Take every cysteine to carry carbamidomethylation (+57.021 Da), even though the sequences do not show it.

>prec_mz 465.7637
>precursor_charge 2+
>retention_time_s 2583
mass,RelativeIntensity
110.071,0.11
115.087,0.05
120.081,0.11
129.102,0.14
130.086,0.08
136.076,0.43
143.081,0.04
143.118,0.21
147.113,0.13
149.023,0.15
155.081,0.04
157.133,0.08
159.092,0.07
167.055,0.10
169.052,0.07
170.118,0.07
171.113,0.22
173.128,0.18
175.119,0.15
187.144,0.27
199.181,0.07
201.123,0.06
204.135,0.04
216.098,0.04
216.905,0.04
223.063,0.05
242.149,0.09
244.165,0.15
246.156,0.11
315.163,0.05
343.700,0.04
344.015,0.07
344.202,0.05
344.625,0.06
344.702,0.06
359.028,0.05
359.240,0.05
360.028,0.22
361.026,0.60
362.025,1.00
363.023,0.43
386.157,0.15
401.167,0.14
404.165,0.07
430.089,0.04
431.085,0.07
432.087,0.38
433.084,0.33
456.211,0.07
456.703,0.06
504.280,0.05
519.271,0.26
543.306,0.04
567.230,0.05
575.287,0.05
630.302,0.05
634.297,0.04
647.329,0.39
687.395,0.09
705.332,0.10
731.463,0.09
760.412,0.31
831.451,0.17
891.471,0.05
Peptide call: VAIQCLAR
Probability: 0.99
Modifications: only the fixed ones
Monoisotopic mass: 929.5117 Da
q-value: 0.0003
Precursor neutral mass: 929.513 Da
Order not shown by the fragments: none
Interpreted peaks: 143.118 (a2), 171.113 (b2), 175.119 (y1), 246.156 (y2), 359.240 (y3), 519.271 (y4), 630.302 (y5-NH3), 647.329 (y5), 760.412 (y6), 831.451 (y7)

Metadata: Sample: Phaffia rhodozyma. Conditions of this sample: strain: CBS 6938; genotype: wild type; material: cells; time: 12 h culture; extract: K-ε-GG ubiquitin remnant peptide enrichment. Protease used: trypsin. Tandem mass spectra were obtained on Q Exactive HF-X by means of HCD fragmentation.